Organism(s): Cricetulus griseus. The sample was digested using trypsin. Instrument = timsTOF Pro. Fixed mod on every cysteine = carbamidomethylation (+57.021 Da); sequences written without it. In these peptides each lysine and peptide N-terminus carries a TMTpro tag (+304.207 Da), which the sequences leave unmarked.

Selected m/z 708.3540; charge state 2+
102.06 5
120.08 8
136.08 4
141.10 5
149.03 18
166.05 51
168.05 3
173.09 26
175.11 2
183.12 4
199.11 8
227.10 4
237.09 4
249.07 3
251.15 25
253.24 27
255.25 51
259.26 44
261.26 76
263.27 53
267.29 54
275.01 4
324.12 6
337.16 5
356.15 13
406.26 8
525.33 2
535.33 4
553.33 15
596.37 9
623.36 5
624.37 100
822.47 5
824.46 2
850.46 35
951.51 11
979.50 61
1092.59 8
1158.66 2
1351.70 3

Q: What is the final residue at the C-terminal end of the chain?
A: That is methionine (M).

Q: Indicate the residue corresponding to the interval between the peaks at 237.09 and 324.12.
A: It works out to 87.03, which fits serine (S) (residue mass 87.03).

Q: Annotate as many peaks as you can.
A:
166.05  y1
237.09  y2
324.12  y3
406.26  b1
553.33  b2
624.37  b3
850.46  b5
979.50  b6
1092.59  b7
173.09  y2-CH4SO
535.33  b2-H2O
525.33  a2
596.37  a3
822.47  a5
951.51  a6
199.11  int PE-CO
227.10  int PE
356.15  int PEE
102.06  Imm-E
120.08  Imm-F

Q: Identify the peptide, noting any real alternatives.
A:
- TFAPEEISAM[Oxidation] - 0.99

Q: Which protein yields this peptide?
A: Endoplasmic reticulum chaperone BiP (HSPA5, G3I8R9), residues 139 to 148 (not unique: other genes encoding it, 1).

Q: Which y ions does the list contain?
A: y1, y2 and y3.

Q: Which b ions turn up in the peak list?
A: b1, b2, b3, b5, b6 and b7.

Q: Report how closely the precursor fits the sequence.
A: Referenced to the computed m/z of 708.3560, the error is -2.8 ppm.